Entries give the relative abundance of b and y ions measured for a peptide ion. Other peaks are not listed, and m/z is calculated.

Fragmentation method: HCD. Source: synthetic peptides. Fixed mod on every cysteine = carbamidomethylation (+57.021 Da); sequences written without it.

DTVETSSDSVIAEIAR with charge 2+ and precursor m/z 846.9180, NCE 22
175.119/123 "y1"
217.082/175 "b2"
246.156/326 "y2"
316.150/351 "b3"
359.240/377 "y3"
445.193/653 "b4"
488.283/401 "y4"
546.241/446 "b5"
559.320/789 "y5"
574.301/8 "y11^2"
624.825/50 "y12^2"
633.273/128 "b6"
672.404/790 "y6"
689.346/223 "y13^2"
720.305/61 "b7"
738.881/308 "y14^2"
771.472/214 "y7"
789.404/19 "y15^2"
835.332/130 "b8"
858.504/380 "y8"
922.364/96 "b9"
973.531/444 "y9"
1021.432/128 "b10"
1060.563/707 "y10"
1134.516/170 "b11"
1147.595/993 "y11"
1205.553/84 "b12"
1248.643/999 "y12"
1334.596/78 "b13"
1377.686/555 "y13"
1447.680/46 "b14"
1476.754/38 "y14"
1518.717/27 "b15"

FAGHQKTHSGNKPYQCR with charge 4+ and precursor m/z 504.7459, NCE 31
219.113/160 "b2"
362.166/228 "y5^2"
416.196/225 "y10^3"
454.230/100 "b8^2"
463.208/126 "y3"
535.263/119 "y13^3"
555.261/351 "y9^2"
580.950/234 "y14^3"
599.957/999 "y15^3"
623.636/681 "y16^3"
623.791/218 "y10^2"
626.271/120 "y4"
647.326/116 "b12^2"
723.324/361 "y5"
738.362/150 "y12^2"
802.392/98 "y13^2"

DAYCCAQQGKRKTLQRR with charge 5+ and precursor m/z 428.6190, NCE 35
166.114/3 "y2^2"
175.119/383 "y1"
187.071/197 "b2"
230.143/5 "y3^2"
286.685/10 "y4^2"
337.209/14 "y5^2"
350.135/73 "b3"
362.572/16 "y8^3"
381.579/159 "y9^3"
401.256/39 "y6^2"
424.265/313 "y10^3"
459.279/27 "y3"
466.952/406 "y11^3"
490.631/856 "y12^3"
510.165/21 "b4"
543.974/999 "y13^3"
571.865/76 "y9^2"
597.318/493 "y14^3"
635.894/77 "y10^2"
651.672/11 "y15^3"
699.924/56 "y11^2"
735.442/58 "y12^2"
815.458/13 "y13^2"

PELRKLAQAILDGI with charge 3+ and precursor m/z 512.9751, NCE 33
132.102/464 "y1"
189.123/468 "y2"
227.103/170 "b2"
304.150/67 "y3"
404.756/22 "b7^2"
468.785/111 "b8^2"
496.288/145 "b4"
504.303/777 "b9^2"
560.846/999 "b10^2"
617.388/165 "b11^2"
624.383/48 "b5"
655.911/33 "y12^2"
674.901/269 "b12^2"
703.412/340 "b13^2"
737.467/76 "b6"
808.504/50 "b7"
936.562/88 "b8"
1007.600/51 "b9"
1120.684/32 "b10"